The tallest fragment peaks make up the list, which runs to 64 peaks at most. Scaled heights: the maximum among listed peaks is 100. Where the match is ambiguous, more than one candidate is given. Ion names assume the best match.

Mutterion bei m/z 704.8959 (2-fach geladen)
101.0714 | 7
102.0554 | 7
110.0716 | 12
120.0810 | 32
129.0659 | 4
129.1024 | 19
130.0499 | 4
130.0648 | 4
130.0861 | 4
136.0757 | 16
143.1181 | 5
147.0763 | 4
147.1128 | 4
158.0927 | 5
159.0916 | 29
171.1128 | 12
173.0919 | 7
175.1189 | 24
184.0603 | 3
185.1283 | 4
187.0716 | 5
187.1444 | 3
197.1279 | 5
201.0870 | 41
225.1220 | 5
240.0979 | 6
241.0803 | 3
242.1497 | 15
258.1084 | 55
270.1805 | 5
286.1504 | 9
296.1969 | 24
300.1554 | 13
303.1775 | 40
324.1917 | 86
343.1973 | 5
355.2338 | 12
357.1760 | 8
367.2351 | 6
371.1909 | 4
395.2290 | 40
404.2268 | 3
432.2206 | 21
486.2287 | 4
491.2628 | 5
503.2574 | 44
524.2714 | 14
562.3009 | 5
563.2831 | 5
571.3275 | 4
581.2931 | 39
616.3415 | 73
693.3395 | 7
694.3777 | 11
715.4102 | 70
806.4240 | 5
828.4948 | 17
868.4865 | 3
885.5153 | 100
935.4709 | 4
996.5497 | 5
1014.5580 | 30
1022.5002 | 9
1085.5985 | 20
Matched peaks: 175.1189 = y(1) +R; 303.1775 = y(2) +Q; 432.2206 = y(3) +E; 503.2574 = y(4) +A; 616.3415 = y(5) +L; 715.4102 = y(6) +V; 828.4948 = y(7) +L; 885.5153 = y(8) +G; 1014.5580 = y(9) +E; 1085.5985 = y(10) +A; 225.1220 = b(2) +[Gln->pyro-Glu]-QL; 324.1917 = b(3) +V; 395.2290 = b(4) +A; 524.2714 = b(5) +E; 581.2931 = b(6) +G; 694.3777 = b(7) +L; 158.0927 = y(1)-NH3; 286.1504 = y(2)-NH3; 486.2287 = y(4)-NH3; 868.4865 = y(8)-NH3; 996.5497 = y(9)-H2O; 563.2831 = b(6)-H2O; 197.1279 = a(2); 296.1969 = a(3); 367.2351 = a(4); 143.1181 = int(VA-CO); 171.1128 = int(VA); 173.0919 = int(AE-CO); 185.1283 = int(LA); 187.0716 = int(EG); 201.0870 = int(AE); 240.0979 = int(EQ-H2O); 258.1084 = int(EQ); 270.1805 = int(GLV); 300.1554 = int(VAE); 357.1760 = int(VAEG); 371.1909 = int(AEGL); 101.0714 = Imm-Q; 102.0554 = Imm-E
Top candidate: [Gln->pyro-Glu]-QLVAEGLVLAEQR - 99%
Elemental formula: C62H105N17O20; Cleavages seen: 11 of 12; Protein match: Staphylococcal nuclease domain-containing protein 1 (Tudor-SN, Q9W0S7); Taxon: Drosophila melanogaster; Residues the ladder does not order: Q1-L2
Apparently also in the isolation window: DSWSEIMASWAK (2+), giving 147.1128 = y(1); 404.2268 = y(3); 491.2628 = y(4); 562.3009 = y(5); 693.3395 = y(6); 806.4240 = y(7); 935.4709 = y(8); 1022.5002 = y(9)

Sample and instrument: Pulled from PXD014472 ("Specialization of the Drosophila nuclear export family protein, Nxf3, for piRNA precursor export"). The biological source of the sample is Drosophila melanogaster. Experimental condition: strain: w1118; material: ovary; genotype: wild type (control); time: 3-5 days old; treatment: Nxf3 immunoprecipitation; extract: anti-Nxf3 immunoprecipitate, on-bead trypsin digest. The sample was digested using trypsin. Fragmentation by HCD; spectra measured on Q Exactive HF.